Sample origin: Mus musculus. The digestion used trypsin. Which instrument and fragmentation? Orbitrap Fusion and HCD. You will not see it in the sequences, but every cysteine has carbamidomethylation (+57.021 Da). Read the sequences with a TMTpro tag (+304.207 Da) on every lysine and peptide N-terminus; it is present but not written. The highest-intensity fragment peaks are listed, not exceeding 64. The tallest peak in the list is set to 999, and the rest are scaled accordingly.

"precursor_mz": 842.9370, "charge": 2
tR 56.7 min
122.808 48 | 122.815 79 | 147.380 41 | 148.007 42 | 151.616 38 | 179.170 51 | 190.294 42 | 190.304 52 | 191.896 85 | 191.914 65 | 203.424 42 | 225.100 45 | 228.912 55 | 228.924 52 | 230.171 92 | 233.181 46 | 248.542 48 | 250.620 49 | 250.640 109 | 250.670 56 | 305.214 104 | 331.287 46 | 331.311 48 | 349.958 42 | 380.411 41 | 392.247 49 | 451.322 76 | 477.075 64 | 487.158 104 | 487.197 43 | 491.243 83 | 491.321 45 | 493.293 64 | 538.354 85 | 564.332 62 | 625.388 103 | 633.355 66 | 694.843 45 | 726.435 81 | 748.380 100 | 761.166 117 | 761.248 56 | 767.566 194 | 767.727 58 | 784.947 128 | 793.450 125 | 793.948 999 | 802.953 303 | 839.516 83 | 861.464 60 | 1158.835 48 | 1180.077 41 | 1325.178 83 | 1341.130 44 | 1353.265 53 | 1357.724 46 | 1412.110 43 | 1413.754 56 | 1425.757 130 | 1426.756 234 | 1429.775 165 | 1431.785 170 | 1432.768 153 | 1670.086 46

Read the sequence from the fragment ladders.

The precursor ion at m/z 842.9370 carries charge 2+, so its neutral mass is 1683.859 Da.

Here is the y series, read from the C-terminus and starting from water plus a proton (19.018):
y1 451.322: +432.304 = K(+304.21)
y2 538.354: +87.032 = S
y3 625.388: +87.034 = S
y4 726.435: +101.047 = T
y5 839.516: +113.081 = L/I
Spacing between the final y ion and MH+: 845.35 = an unresolved gap

Reading the b ions from the N-terminus, with a proton (1.007) as the start:
b1 392.247: +391.240 = S with the terminal +304.21
b2 493.293: +101.046 = T
b3 564.332: +71.039 = A

The complement of y 839.516 lies 282.03 from b 564.332: an unresolved gap

These steps get as far as STA{282.03}LTSSK, leaving the gaps open. Read L as L or I.

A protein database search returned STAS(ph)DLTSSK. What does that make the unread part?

S(ph)D accounts for the 282.03 gap (calc. 282.025).
Whole peptide: calculated 1683.858 Da, measured 1683.859.

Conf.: secure
Matched peaks:
451.322: y1+
538.354: y2+
625.388: y3+
726.435: y4+
839.516: y5+
392.247: b1+
493.293: b2+
564.332: b3+
633.355: b4-H3PO4+
748.380: b5-H3PO4+
861.464: b6-H3PO4+
793.948: p-H3PO4++
305.214: whole tag